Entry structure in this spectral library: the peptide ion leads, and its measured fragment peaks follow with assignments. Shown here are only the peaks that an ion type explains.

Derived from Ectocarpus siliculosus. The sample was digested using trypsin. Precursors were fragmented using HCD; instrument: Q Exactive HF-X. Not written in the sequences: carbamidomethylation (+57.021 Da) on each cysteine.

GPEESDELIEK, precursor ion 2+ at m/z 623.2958
* 155.08 | 1.00 <b2>
* 127.09 | 0.98 <a2>
* 129.10 | 0.49 <y1-H2O>
* 833.43 | 0.42 <y7>
* 962.47 | 0.38 <y8>
* 147.11 | 0.35 <y1>
* 284.12 | 0.35 <b3>
* 86.10 | 0.31 <immonium L/I>
* 1091.51 | 0.28 <y9>
* 276.16 | 0.27 <y2>
* 594.79 | 0.24 <y10^2>
* 389.24 | 0.22 <y3>
* 258.14 | 0.22 <y2-H2O>
* 102.06 | 0.16 <immonium E>
* 227.10 | 0.16 <int PE>
* 130.09 | 0.14 <y1-NH3>
* 256.13 | 0.13 <a3>
* 631.37 | 0.12 <y5>
* 502.32 | 0.11 <y4>
* 1073.50 | 0.11 <y9-H2O>
* 445.19 | 0.11 <int SDEL>
* 746.40 | 0.10 <y6>
* 413.17 | 0.09 <b4>
* 199.11 | 0.09 <int PE-CO>
* 266.11 | 0.08 <b3-H2O>
* 614.29 | 0.08 <prec-H2O^2>
* 332.11 | 0.08 <int ESD>
* 356.15 | 0.08 <int PEE>
* 385.17 | 0.07 <a4>
* 944.45 | 0.07 <y8-H2O>
* 585.78 | 0.07 <y10-H2O^2>
* 241.08 | 0.07 <int EE-H2O>
* 259.09 | 0.06 <int EE>
* 358.16 | 0.05 <int DEL>
* 395.16 | 0.04 <b4-H2O>
* 243.13 | 0.04 <int EL>
* 945.44 | 0.03 <y8-NH3>
* 857.36 | 0.03 <b8>
Match probability: 99%